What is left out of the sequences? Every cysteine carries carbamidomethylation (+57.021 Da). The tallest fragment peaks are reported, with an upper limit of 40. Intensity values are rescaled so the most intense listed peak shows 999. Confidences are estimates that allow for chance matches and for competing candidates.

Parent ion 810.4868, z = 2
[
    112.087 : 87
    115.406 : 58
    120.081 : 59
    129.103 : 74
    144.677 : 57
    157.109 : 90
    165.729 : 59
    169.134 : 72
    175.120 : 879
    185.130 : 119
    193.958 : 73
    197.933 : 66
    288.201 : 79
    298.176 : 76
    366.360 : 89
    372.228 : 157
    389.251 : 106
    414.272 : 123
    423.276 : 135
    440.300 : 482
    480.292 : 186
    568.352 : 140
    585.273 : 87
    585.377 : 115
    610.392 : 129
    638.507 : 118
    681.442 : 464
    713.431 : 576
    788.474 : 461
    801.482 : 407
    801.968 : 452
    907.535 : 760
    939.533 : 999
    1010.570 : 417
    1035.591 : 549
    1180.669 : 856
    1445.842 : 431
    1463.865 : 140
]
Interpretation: IAVRGLAPEQPVTLR
Match confidence: 99%
Formula: C72H126N22O20 | Share of listed intensity explained: 85% | Cleavages seen: 9 of 14 | Observed mass: 1618.959 Da | Stretches of unproven order: I1-A2, V3-R4, G5-L6, P8-E9, P11-V12
Labelled peaks: 112.087: Imm-R-NH3, 157.109: y1-H2O, 175.120: y1, 185.130: b2, 288.201: y2, 298.176: internal PVT, 372.228: y3-NH3, 389.251: y3, 423.276: b4-NH3, 440.300: b4, 480.292: b5-NH3, 568.352: y5-NH3, 585.377: y5, 610.392: b6, 681.442: b7, 713.431: y6, 801.482: precursor-H2O²⁺, 801.968: precursor-NH3²⁺, 907.535: b9, 939.533: y8, 1010.570: y9, 1035.591: b10, 1180.669: y11, 1445.842: b14

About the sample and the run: The sample originates from Homo sapiens. Digested with trypsin. These are HCD spectra.